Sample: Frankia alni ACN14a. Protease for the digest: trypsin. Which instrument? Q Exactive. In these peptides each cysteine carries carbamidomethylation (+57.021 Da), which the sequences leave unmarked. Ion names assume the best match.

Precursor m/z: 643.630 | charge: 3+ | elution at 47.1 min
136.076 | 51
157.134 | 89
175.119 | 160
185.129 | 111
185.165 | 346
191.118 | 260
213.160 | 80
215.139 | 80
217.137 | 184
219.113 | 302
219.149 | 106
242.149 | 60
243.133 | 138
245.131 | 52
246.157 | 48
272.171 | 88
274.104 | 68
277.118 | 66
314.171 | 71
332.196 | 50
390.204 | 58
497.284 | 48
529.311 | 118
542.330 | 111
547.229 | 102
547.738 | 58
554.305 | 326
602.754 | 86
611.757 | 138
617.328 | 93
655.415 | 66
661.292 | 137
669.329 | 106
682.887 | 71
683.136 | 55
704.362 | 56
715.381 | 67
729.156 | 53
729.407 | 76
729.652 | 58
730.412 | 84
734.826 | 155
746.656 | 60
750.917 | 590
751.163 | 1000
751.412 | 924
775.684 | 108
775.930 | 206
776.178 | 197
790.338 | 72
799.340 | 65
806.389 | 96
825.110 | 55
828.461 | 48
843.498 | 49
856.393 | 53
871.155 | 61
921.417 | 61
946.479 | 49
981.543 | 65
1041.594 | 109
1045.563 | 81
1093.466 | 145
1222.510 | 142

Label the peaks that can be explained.
175.12 y1, 272.17 y2, 497.28 y4, 554.31 y5, 669.33 y6, 806.39 y7, 921.42 y8, 1093.47 y10, 1222.51 y11, 611.76 y11^2, 661.29 y12^2, 734.83 y13^2, 799.34 y14^2, 219.11 b2, 332.20 b3, 602.75 y11-H2O^2, 790.34 y14-H2O^2, 191.12 a2, 314.17 ALE internal, 390.20 LEF internal

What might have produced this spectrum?
1) FALEFVEGDDHDGPQPR (0.99)

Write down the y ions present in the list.
y1, y2, y4, y5, y6, y7, y8, y10, y11, y12, y13 and y14.

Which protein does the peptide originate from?
TetR-family transcriptional regulator (FRAAL2492, Q0RMV5), residues 145 to 161.